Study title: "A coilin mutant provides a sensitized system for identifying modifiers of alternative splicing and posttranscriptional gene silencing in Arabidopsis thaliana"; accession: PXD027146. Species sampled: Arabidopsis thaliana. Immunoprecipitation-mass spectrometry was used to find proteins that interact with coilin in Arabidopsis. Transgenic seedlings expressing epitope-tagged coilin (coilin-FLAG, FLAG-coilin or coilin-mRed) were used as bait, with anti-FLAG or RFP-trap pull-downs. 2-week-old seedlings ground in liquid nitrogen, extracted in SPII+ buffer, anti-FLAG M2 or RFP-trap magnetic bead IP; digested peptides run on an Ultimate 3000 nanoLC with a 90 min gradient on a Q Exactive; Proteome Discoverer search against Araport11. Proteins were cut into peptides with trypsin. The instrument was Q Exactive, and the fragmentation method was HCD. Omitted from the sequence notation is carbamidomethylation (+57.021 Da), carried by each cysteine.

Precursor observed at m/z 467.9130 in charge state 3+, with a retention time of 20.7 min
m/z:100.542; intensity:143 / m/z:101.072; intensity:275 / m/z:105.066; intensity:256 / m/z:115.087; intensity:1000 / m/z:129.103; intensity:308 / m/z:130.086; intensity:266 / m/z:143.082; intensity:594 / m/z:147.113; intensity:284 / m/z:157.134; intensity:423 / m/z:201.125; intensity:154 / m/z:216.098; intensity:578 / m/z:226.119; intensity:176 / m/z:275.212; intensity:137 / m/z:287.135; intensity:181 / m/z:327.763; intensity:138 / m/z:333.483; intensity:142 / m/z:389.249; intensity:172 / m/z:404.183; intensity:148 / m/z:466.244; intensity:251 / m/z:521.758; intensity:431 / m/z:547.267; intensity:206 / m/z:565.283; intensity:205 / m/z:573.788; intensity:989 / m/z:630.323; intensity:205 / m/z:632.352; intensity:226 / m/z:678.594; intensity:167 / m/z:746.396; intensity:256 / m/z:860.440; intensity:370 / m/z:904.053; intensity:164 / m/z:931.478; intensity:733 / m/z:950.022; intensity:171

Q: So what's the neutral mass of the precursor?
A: 1400.717 Da, from (m/z − 1.00728) × 3.

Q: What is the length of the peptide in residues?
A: Residues: 13.

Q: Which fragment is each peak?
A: y1 = 147.113, y2 = 275.212, y3 = 389.249, y5 = 632.352, y6 = 746.396, y7 = 860.440, y8 = 931.478, y8^2 = 466.244, y10^2 = 573.788, b2 = 143.082, y1-H2O = 129.103, y1-NH3 = 130.086, y9-NH3^2 = 521.758, a2 = 115.087, internal-LS = 201.125, internal-SQ = 216.098, internal-SQA = 287.135, Q immonium = 101.072

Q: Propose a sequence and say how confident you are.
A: AALSQANNGWNKK, probability 0.99

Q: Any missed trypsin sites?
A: The enzyme failed to cut after K12, giving a count of 1.

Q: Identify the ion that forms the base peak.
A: The peak at m/z 115.087 is assigned to a2, which represents the first 2 residues (AA), charge 1+, minus CO.

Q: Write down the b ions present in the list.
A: b2.

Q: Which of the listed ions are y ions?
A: y1, y2, y3, y5, y6, y7, y8 and y10.